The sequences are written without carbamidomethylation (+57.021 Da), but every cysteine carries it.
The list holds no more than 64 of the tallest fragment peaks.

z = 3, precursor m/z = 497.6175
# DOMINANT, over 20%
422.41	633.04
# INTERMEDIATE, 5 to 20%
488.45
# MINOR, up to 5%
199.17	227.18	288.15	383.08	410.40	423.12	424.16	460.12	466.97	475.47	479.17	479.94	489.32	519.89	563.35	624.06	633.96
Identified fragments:
ion	m/z
a2	199.17
b2	227.18
y10^3	422.41
y11^3	460.12
b8-H2O^2	479.17
b8^2	488.45
y8^2	519.89
y10^2	633.04
Rank 1: LLPEHQEKDILR
ID confidence: 90%
Chemical formula: C66H111N19O20
Calculated mass: 1489.8253 Da
Share of listed intensity explained: 91%
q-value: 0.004
Organism: Trypanosoma brucei
Observed mass: 1489.831 Da
Residues whose order the peaks leave open: P3-E4, H5-K8, D9-R12

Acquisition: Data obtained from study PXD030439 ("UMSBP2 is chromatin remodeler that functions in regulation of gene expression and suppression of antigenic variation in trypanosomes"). The sample was prepared from Trypanosoma brucei. The study examines whether the Trypanosoma brucei zinc-finger protein UMSBP2 acts as a chromatin remodeler. Proteins binding UMSBP2 were captured from cell lysate on an affinity column carrying UMSBP2, eluted with high salt, separated by SDS-PAGE, and gel bands were identified by LC-MS/MS. The sample: material: cell lysate; treatment: affinity pull-down with TbUMSBP2 bait; extract: high-salt eluate, SDS-PAGE gel band, tryptic digest. The enzyme used for digestion was trypsin. Acquisition: CID on LTQ Orbitrap. Expect fragment mass errors of up to 0.5 m/z.